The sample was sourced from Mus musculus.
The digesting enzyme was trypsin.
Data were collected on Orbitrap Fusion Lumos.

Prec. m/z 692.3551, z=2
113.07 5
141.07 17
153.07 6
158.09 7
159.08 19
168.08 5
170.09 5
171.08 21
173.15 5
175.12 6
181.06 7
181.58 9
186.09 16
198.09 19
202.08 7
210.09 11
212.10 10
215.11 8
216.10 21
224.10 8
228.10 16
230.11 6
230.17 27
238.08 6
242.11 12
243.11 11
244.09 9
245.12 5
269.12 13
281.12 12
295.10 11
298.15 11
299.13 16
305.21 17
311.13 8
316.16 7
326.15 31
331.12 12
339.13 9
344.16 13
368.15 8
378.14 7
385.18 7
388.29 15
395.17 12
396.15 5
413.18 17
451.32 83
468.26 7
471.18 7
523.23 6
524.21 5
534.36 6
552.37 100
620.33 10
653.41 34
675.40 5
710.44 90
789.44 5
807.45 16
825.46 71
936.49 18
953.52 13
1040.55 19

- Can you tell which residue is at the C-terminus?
  Lysine, written K.

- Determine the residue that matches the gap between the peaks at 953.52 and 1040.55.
  The two peaks differ by 87.03; this matches serine (S), residue mass 87.03.

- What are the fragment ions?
  552.37 → y2
710.44 → y4
451.32 → y1
825.46 → y5
653.41 → y3
326.15 → b5-H2O
216.10 → internal SQ
1040.55 → y7
159.08 → internal GT
198.09 → internal SQ-H2O
936.49 → y6-NH3
305.21 → intact tag
141.07 → internal GT-H2O
413.18 → b6-H2O
186.09 → b3
807.45 → y5-H2O
953.52 → y6
344.16 → b5
331.12 → internal SQD
243.11 → b4
212.10 → internal AGT-H2O
244.09 → internal QD
215.11 → a4
316.16 → a5
158.09 → a3
468.26 → y6-H2O²⁺
230.11 → internal AGT
534.36 → y2-H2O
168.08 → b3-H2O

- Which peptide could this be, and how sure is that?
  GGAGTSQDGTTK(tmtpro) (high)